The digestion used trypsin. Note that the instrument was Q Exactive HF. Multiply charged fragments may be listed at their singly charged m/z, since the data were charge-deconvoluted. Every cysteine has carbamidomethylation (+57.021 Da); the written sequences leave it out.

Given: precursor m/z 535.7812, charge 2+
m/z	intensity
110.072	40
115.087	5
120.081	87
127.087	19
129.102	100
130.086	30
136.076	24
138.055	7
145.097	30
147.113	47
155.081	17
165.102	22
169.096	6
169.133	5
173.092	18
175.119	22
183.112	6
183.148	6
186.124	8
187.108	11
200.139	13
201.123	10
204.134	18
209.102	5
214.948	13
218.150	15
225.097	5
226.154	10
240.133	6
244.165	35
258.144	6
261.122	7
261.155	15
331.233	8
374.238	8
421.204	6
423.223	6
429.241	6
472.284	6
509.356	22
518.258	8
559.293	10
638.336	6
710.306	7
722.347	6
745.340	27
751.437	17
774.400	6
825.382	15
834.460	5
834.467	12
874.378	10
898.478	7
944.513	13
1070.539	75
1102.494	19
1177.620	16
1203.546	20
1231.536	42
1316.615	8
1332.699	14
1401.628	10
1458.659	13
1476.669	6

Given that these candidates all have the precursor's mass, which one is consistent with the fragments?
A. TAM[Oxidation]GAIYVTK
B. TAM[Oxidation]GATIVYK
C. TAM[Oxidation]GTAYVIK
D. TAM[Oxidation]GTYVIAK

Best fit: D
Counting the matched b and y ions gives 4 for A, 4 for B, 4 for C and 6 for D.

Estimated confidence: 0.99
Peak identities:
y1-H2O	129.102
y1-NH3	130.086
imm(Y)	136.076
a2	145.097
y1	147.113
b2-H2O	155.081
b2	173.092
y2-H2O	200.139
y2-NH3	201.123
y2	218.150
y3	331.233
y7	751.437
y8-CH4SO	834.467
y8	898.478